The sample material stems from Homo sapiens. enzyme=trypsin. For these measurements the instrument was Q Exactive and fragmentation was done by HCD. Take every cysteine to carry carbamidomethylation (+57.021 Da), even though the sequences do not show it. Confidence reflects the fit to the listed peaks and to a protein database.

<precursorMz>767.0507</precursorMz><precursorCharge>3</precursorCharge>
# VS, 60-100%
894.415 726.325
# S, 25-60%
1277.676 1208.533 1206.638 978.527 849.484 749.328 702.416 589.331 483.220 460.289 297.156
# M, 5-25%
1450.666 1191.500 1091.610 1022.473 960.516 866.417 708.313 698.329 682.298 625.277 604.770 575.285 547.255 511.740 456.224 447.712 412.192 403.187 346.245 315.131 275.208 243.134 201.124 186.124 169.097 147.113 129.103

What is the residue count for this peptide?
Its length is 20 residues.

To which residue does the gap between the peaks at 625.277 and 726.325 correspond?
Peak-to-peak difference 101.048; matches threonine (T), residue mass 101.048.

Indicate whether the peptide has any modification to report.
Modifications to report: none.

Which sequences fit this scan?
SYRSMTPAQADLEFLENAKK
Match confidence: secure

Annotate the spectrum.
y(1)-H2O (129.103) | y(1) (147.113) | int(PA) (169.097) | int(LE) (243.134) | y(2) (275.208) | int(PAQ) (297.156) | int(QAD) (315.131) | y(3) (346.245) | b(7)-H2O++ (403.187) | b(7)++ (412.192) | b(8)++ (447.712) | y(4) (460.289) | int(PAQAD) (483.220) | b(9)++ (511.740) | b(10)++ (547.255) | y(5) (589.331) | b(11)++ (604.770) | b(5) (625.277) | a(6) (698.329) | y(6) (702.416) | b(6)-H2O (708.313) | b(6) (726.325) | y(7) (849.484) | a(8) (866.417) | b(8) (894.415) | y(8)-H2O (960.516) | y(8) (978.527) | b(9) (1022.473) | y(9) (1091.610) | b(11)-NH3 (1191.500) | y(10) (1206.638) | b(11) (1208.533) | y(11) (1277.676) | b(13) (1450.666)

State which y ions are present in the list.
y1, y2, y3, y4, y5, y6, y7, y8, y9, y10 and y11.

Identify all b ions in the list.
b5, b6, b7, b8, b9, b10, b11 and b13.

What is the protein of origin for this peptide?
Protein 4.1 (EPB41, P11171), residues 373 to 392.